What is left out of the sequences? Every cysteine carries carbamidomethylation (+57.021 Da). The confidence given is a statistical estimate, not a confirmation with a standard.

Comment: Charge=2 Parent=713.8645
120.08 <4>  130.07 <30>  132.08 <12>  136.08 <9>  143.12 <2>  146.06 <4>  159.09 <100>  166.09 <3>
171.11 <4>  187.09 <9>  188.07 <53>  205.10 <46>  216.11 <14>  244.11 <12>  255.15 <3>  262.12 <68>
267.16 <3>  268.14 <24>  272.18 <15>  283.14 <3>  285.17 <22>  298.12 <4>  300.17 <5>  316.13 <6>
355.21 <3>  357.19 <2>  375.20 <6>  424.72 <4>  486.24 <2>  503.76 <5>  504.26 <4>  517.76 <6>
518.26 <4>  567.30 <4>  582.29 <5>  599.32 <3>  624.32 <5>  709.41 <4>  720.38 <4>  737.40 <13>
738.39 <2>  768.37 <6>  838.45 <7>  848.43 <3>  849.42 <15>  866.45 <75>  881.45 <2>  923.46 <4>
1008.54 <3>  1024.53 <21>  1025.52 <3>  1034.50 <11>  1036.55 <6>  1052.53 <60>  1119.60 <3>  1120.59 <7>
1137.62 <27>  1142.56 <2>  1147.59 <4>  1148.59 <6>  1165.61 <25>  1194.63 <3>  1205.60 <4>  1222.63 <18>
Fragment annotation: 205.10 = y(1) +W, 262.12 = y(2) +G, 375.20 = y(3) +I, 1142.56 = y(10), 285.17 = b(2) +QR, 567.30 = b(5) +PGQ, 624.32 = b(6) +G, 737.40 = b(7) +L, 866.45 = b(8) +E, 1052.53 = b(9) +W, 1165.61 = b(10) +I, 1222.63 = b(11) +G, 187.09 = y(1)-H2O, 244.11 = y(2)-H2O, 357.19 = y(3)-H2O, 267.16 = b(2)-H2O, 268.14 = b(2)-NH3, 720.38 = b(7)-NH3, 848.43 = b(8)-H2O, 849.42 = b(8)-NH3, 424.72 = b(8)-H2O²⁺, 517.76 = b(9)-H2O²⁺, 518.26 = b(9)-NH3²⁺, 1147.59 = b(10)-H2O, 1148.59 = b(10)-NH3, 1205.60 = b(11)-NH3, 709.41 = a(7), 838.45 = a(8), 1024.53 = a(9), 1137.62 = a(10), 1194.63 = a(11), 143.12 = internal GL-CO, 171.11 = internal GL, 272.18 = internal WI-CO, 283.14 = internal PGQ, 298.12 = internal EW-H2O, 300.17 = internal WI, 316.13 = internal EW, 486.24 = internal GLEW, 582.29 = internal PGQGLE, 159.09 = imm. W
Sequences that fit: {"QRPGQGLEWIGW": "99%"}
PTMs: none
Calculated monoisotopic mass: 1425.7153 Da
Mass error: -0.6 ppm
Intensity explained: 77%
Backbone bonds with an ion: 8 of 11
Measured neutral mass: 1425.714 Da
Residues the ladder does not order: Q1-R2, P3-Q5

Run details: The sample was sourced from Mus musculus. Recorded for this sample: material: testis; genotype: wild type; time: adult; extract: immunoprecipitate. The peptides result from digestion with trypsin. MS instrument: Q Exactive. Fragments with a clear isotope pattern were recalculated as singly charged ions.